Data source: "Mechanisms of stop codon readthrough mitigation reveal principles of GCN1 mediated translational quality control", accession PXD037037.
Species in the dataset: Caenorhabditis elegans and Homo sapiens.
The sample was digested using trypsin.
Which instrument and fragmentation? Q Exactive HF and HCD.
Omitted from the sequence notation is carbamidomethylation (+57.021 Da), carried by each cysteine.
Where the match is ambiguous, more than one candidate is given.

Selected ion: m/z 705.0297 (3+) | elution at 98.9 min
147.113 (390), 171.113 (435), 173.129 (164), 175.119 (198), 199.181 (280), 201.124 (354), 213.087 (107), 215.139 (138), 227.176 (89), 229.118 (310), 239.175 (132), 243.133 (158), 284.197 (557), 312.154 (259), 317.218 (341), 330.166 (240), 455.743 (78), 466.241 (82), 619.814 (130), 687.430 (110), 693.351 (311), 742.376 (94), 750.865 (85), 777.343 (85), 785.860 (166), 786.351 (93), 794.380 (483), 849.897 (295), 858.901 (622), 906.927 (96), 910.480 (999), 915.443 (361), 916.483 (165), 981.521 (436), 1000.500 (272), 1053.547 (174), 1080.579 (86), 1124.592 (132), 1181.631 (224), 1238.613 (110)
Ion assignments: 147.11 is y1+, 317.22 is y3+, 916.48 is y8+, 1053.55 is y9+, 1124.59 is y10+, 1238.61 is y11+, 619.81 is y11++, 693.35 is y12++, 750.87 is y13++, 794.38 is y14++, 858.90 is y15++, 915.44 is y16++, 1000.50 is y18++, 171.11 is b2+, 284.20 is b3+, 785.86 is y14-NH3++, 849.90 is y15-H2O++, 906.93 is y16-NH3++, 199.18 is internal LI-CO, 215.14 is internal IE-CO, 227.18 is internal LI, 243.13 is internal IE
Interpretation: IGLIESDFNAHNDRVDGIK, 99%
PTMs: none | Elemental formula: C91H145N27O31 | Calculated mass: 2112.0600 Da | Mass error: +3.4 ppm | Intensity explained: 59% | Organism: Caenorhabditis elegans | Precursor neutral mass: 2112.067 Da | Residues the ladder does not order: N12-D16, G17-I18
Further peaks fit a co-eluting peptide: VETVAPAYIAYGR [z=2] - 175.12 is y1+, 229.12 is b2+, 330.17 is b3+, 466.24 is y4+, 910.48 is y8+, 981.52 is y9+, 1080.58 is y10+, 1181.63 is y11+